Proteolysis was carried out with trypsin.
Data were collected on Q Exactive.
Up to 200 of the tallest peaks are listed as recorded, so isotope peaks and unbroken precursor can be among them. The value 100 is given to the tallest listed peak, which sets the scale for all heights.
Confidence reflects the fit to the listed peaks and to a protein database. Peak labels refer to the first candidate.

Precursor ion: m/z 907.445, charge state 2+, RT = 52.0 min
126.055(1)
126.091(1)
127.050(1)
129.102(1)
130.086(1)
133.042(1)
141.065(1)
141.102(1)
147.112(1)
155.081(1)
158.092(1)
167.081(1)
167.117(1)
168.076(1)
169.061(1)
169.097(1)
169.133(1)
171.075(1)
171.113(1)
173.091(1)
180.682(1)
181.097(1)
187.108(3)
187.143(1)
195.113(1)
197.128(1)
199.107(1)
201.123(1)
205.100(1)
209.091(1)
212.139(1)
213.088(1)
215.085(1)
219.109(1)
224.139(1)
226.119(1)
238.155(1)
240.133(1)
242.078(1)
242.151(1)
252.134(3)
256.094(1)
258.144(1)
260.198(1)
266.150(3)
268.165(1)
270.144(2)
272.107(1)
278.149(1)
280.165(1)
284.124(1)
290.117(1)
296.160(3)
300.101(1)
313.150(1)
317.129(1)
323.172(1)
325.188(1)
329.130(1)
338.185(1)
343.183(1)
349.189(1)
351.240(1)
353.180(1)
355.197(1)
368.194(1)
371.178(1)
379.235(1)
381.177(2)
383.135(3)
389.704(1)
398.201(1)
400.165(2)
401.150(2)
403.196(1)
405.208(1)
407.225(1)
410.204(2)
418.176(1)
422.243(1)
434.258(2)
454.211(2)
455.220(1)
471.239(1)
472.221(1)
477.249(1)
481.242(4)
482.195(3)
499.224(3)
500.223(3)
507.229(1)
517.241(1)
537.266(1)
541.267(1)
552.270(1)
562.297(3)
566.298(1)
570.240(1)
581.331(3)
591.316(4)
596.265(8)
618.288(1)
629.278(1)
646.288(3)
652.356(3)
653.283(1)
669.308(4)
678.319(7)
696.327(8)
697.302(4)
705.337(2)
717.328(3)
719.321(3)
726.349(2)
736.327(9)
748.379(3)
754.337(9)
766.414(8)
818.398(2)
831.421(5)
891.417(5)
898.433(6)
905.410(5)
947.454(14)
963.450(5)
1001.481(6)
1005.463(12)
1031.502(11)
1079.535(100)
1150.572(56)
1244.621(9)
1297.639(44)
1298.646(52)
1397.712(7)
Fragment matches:
- 147.112: y1
- 260.198: y2
- 434.258: y4
- 581.331: y5
- 652.356: y6
- 766.414: y7
- 1079.535: y10
- 1150.572: y11
- 1297.639: y12
- 317.129: b3
- 418.176: b4
- 517.241: b5
- 129.102: y1-H2O
- 130.086: y1-NH3
- 168.076: b2-H2O
- 169.061: b2-NH3
- 300.101: b3-NH3
- 400.165: b4-H2O
- 401.150: b4-NH3
- 499.224: b5-H2O
- 500.223: b5-NH3
- 646.288: b6-H2O
- 717.328: b7-H2O
- 158.092: a2
- 898.433: prec-H2O²⁺
- 141.102: internal AP-CO
- 169.097: internal AP
- 171.113: internal PT-CO
- 181.097: internal PT-H2O
- 199.107: internal PT
- 201.123: internal TV
- 252.134: internal APT-H2O
- 270.144: internal APT
- 272.107: internal GMT-H2O
- 290.117: internal GMT
- 1298.646: y12+i
Peptide call: QGMTVFAPTDNAFSSLK [high]
Monoisotopic mass: 1812.8716 Da
Matched intensity: 60%
Bonds covered: 11 of 16
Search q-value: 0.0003